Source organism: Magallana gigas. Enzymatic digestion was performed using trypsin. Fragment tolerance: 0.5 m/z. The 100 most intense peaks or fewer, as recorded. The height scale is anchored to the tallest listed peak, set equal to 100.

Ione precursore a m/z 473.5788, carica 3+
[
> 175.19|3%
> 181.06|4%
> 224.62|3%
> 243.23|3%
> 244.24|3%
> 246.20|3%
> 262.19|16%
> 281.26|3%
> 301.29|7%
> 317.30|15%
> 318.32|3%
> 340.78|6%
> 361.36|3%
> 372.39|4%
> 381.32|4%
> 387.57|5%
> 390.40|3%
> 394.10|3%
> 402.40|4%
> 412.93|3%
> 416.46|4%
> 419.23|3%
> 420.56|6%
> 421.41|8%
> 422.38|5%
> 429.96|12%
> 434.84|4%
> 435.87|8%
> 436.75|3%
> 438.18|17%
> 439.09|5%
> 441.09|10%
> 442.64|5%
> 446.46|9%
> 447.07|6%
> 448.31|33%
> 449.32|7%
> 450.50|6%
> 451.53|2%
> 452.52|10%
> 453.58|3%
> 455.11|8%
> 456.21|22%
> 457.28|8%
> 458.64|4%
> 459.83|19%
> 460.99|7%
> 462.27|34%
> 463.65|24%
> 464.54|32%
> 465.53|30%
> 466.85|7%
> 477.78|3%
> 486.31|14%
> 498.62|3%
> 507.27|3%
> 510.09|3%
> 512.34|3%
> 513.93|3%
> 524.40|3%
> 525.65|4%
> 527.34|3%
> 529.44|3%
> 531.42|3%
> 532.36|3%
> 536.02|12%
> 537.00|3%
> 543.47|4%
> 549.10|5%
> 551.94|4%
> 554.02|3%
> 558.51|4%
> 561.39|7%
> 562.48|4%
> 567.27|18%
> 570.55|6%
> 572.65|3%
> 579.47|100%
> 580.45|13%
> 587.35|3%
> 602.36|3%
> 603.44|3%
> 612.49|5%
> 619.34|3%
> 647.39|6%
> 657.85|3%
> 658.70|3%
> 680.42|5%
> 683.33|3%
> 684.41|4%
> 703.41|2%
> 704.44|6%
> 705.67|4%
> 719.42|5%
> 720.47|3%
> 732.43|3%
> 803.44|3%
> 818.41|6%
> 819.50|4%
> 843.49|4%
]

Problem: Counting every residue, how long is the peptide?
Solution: It has 13 residues.

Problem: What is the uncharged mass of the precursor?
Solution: The calculation (m/z − 1.00728) × 3 returns 1417.715 Da.

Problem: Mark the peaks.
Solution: {"175.19": "y1", "246.20": "y2", "262.19": "b2", "317.30": "y3", "429.96": "b8(2+)", "448.31": "y4 or b4", "486.31": "b9(2+) or y9(2+)", "536.02": "y10(2+)", "561.39": "y5", "579.47": "y11(2+)", "843.49": "y8"}

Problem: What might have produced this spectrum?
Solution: NM[+15.9949]SVKPANLMAAR 0.99